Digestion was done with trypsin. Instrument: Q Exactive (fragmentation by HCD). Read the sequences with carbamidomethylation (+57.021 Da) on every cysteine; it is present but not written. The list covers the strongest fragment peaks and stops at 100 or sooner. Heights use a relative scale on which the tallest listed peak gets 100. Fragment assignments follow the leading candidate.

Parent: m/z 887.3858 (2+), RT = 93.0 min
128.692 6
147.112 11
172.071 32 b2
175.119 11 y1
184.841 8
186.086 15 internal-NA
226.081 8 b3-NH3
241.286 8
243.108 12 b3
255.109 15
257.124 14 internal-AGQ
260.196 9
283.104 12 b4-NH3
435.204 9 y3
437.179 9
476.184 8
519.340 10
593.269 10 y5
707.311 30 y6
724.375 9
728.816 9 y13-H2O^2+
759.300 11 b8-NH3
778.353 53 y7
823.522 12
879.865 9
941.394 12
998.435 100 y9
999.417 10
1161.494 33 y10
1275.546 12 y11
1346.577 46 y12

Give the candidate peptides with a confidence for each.
GNAGQANYGYANSAMER
Assignment confidence: high
Also possible: n/a

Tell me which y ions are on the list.
y1, y3, y5, y6, y7, y9, y10, y11 and y12.

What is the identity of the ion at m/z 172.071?
At m/z 172.071 the ion is b2, which denotes the first 2 residues (GN), charge 1+.

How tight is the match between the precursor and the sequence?
Error in ppm: +1.9 (calculated m/z 887.3841).

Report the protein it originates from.
Fatty acid synthase (TRIADDRAFT_34034, B3SDM5, Trichoplax adhaerens), residues 2052 to 2068; the same sequence is also encoded elsewhere (other genes: 1).